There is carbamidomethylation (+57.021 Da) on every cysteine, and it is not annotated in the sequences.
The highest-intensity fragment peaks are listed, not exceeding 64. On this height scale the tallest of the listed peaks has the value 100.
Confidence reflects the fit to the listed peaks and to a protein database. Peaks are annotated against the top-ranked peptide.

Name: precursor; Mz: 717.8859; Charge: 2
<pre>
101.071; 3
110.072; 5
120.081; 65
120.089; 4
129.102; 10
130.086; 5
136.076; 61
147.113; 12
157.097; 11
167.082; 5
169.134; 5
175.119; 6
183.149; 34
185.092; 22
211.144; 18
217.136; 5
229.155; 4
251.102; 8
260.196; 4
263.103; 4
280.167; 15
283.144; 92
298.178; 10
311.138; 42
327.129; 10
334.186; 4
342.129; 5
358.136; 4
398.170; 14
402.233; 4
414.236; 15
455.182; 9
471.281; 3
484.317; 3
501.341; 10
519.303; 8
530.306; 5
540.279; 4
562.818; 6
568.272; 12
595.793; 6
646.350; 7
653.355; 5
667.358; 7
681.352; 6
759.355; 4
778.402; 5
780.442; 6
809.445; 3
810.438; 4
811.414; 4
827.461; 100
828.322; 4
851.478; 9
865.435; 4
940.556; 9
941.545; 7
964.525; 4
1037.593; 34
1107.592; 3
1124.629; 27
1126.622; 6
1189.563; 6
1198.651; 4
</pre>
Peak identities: 147.113 is y1 | 260.196 is y2 | 501.341 is y4 | 827.461 is y7 | 414.236 is y7++ | 1037.593 is y9 | 519.303 is y9++ | 1124.629 is y10 | 562.818 is y10++ | 311.138 is b2 | 398.170 is b3 | 129.102 is y1-H2O | 130.086 is y1-NH3 | 484.317 is y4-NH3 | 809.445 is y7-H2O | 810.438 is y7-NH3 | 283.144 is a2 | 157.097 is int SP-CO | 167.082 is int SP-H2O | 183.149 is int PL-CO | 185.092 is int SP | 211.144 is int PL | 251.102 is int YS | 280.167 is int SPL-H2O | 298.178 is int SPL | 327.129 is int PND | 358.136 is int NDQ | 568.272 is int PNDQL | 681.352 is int PNDQLL | 101.071 is imm(Q) | 120.081 is imm(F) | 136.076 is imm(Y)
Ranked matches:
- FYSPLPNDQLLK [confident]
Modifications: none
Formula: C68H103N15O19
Error: +1.2 ppm
Intensity explained: 80%
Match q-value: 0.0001
Taxon: Mus musculus
Stretches of unproven order: F1-Y2, P4-L5, P6-D8, Q9-L10

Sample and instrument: The sample derives from Mus musculus. Sample conditions: strain: B16F10; material: cells; genotype: stable expression of TurboID-MFN2; extract: streptavidin pull-down of biotinylated proteins. Enzymatic digestion was performed using trypsin. Acquisition: HCD on Q Exactive.